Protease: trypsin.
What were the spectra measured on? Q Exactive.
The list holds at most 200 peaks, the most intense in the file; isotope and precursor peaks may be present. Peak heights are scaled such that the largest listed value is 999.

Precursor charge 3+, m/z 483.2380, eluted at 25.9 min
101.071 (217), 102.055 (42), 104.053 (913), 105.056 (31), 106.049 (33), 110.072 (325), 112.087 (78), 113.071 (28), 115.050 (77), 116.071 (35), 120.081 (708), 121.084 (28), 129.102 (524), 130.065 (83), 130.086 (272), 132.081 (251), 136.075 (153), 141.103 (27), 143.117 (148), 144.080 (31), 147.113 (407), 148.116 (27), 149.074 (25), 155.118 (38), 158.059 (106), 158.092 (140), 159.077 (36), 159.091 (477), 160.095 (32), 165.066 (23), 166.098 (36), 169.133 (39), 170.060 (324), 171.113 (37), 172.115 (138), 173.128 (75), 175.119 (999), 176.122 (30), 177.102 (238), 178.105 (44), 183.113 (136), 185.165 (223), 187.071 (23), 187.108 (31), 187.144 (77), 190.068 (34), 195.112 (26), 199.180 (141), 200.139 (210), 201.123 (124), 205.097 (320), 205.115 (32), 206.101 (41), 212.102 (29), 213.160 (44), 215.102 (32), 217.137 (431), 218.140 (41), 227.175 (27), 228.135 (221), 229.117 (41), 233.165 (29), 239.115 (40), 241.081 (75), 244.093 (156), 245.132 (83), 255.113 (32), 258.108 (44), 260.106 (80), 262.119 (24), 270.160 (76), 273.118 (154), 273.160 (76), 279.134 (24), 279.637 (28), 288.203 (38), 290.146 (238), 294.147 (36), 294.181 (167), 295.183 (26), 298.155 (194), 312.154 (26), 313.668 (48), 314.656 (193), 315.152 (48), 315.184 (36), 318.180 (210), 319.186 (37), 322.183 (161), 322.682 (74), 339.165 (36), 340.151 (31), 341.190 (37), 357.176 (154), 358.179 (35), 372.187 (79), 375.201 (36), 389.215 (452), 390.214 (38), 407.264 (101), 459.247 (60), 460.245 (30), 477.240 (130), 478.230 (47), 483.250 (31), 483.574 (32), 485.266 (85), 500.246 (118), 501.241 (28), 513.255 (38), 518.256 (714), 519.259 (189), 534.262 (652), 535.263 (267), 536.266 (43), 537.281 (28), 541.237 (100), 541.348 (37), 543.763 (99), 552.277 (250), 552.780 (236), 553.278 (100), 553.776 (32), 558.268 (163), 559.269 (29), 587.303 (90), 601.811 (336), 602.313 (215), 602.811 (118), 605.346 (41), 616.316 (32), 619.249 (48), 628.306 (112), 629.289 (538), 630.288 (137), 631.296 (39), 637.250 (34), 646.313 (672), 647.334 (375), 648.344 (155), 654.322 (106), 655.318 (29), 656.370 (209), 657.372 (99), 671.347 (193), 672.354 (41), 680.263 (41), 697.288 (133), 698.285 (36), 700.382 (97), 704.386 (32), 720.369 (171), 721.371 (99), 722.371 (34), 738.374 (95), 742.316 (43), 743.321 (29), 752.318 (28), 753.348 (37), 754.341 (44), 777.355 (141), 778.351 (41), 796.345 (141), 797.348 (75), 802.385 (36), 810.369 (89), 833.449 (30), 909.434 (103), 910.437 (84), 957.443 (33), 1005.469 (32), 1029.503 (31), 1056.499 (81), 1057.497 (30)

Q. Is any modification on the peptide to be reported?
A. Nope.

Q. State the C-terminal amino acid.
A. Arginine (R).

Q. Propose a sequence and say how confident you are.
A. WKQDLMQEVDR
Reliability: very high
Also possible: none found

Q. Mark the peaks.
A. 101.071 immonium Q, 102.055 immonium E, 104.053 immonium M, 105.056 immonium M iso1, 112.087 immonium R-NH3, 158.092 b2(2+), 159.091 immonium W, 160.095 immonium W iso1, 175.119 y1, 176.122 y1 iso1, 195.112 y3(2+), 273.118 y2-NH3, 279.637 b4(2+), 290.146 y2, 298.155 b2-NH3, 314.656 y5-H2O(2+), 315.152 y5-NH3(2+), 315.184 b2, 357.176 int QDL, 358.179 int QDL iso1, 372.187 y3-NH3, 389.215 y3, 390.214 y3 iso1, 477.240 p-H2O(3+), 500.246 y4-H2O, 518.256 y4, 519.259 y4 iso1, 541.237 b4-NH3, 558.268 b4, 559.269 b4 iso1, 628.306 y5-H2O, 629.289 y5-NH3, 630.288 y5-NH3 iso1, 631.296 y5-NH3 iso2, 646.313 y5, 654.322 b5-NH3, 671.347 b5, 672.354 b5 iso1, 777.355 y6, 802.385 b6, 1005.469 y8